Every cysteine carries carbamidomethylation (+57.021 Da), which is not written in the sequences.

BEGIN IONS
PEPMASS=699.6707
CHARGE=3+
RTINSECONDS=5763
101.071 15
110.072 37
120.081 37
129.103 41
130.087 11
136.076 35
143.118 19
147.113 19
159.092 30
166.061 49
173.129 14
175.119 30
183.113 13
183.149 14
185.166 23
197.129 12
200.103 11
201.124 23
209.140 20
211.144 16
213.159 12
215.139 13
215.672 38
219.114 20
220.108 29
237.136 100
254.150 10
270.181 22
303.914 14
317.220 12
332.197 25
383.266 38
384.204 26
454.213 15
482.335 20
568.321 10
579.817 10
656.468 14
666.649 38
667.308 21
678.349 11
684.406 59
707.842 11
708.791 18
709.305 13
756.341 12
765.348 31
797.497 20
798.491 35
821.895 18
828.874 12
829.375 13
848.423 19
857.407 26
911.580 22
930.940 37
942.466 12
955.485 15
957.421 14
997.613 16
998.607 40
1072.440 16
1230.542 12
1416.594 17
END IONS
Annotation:
147.113,y1 +K
454.213,y3 +CF
957.421,y7
1072.440,y8 +D
1416.594,y11 +GTW
765.348,y12++ +L
821.895,y13++ +L
857.407,y14++ +A
930.940,y15++ +F
666.649,y16+++ +H
237.136,b2 +VH
384.204,b3 +F
568.321,b5 +AL
129.103,y1-H2O
130.087,y1-NH3
756.341,y12-H2O++
209.140,a2
332.197,int(FAL)
110.072,Imm-H
120.081,Imm-F
159.092,Imm-W
Sequence: VHFALLGTWDEKMDCFK (prob. 99%)
Theoretical neutral mass: 2095.9860 Da; Share of listed intensity explained: 40%; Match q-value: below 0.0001; Protein match: Oxysterol-binding protein 1 (Osbp, Q3B7Z2); Residues: 636-652; Precursor neutral mass: 2095.990 Da; Residues whose order the peaks leave open: G7-W9, E11-D14, C15-F16

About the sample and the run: Sample origin: Mus musculus. Recorded for this sample: genotype: wild type; health: healthy. Cleaved with trypsin. Measured on Q Exactive HF-X (HCD).